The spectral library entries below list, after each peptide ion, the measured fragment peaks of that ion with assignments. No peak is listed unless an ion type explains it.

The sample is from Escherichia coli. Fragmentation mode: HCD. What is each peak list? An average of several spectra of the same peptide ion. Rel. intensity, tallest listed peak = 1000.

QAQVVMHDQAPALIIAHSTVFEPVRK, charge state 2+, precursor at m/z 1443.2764
<p m="311.135" h="125"/> "b3-NH3"
<p m="328.161" h="170"/> "b3"
<p m="410.202" h="161"/> "b4-NH3"
<p m="427.230" h="174"/> "b4"
<p m="499.335" h="399"/> "y4"
<p m="509.271" h="147"/> "b5-NH3"
<p m="526.298" h="147"/> "b5"
<p m="628.378" h="85"/> "y5"
<p m="657.338" h="84"/> "b6"
<p m="775.446" h="128"/> "y6"
<p m="777.373" h="73"/> "b7-NH3"
<p m="794.397" h="153"/> "b7"
<p m="891.415" h="87"/> "b8-H2O"
<p m="892.399" h="242"/> "b8-NH3"
<p m="975.562" h="77"/> "y8"
<p m="1020.458" h="162"/> "b9-NH3"
<p m="1037.483" h="176"/> "b9"
<p m="1062.595" h="212"/> "y9"
<p m="1090.508" h="70"/> "b10-H2O"
<p m="1091.495" h="312"/> "b10-NH3"
<p m="1108.519" h="382"/> "b10"
<p m="1115.110" h="88"/> "y20^2"
<p m="1180.632" h="77"/> "y21^2"
<p m="1199.652" h="218"/> "y10"
<p m="1270.689" h="264"/> "y11"
<p m="1383.774" h="224"/> "y12"
<p m="1434.271" h="319"/> "precursor-H2O^2"
<p m="1434.766" h="1000"/> "precursor-NH3^2"
<p m="1496.858" h="137"/> "y13"
<p m="1778.033" h="726"/> "y16"
<p m="1849.067" h="223"/> "y17"
<p m="1977.129" h="292"/> "y18"
<p m="2092.157" h="226"/> "y19"
<p m="2229.213" h="178"/> "y20"
<p m="2360.254" h="129"/> "y21"
P(correct): 99%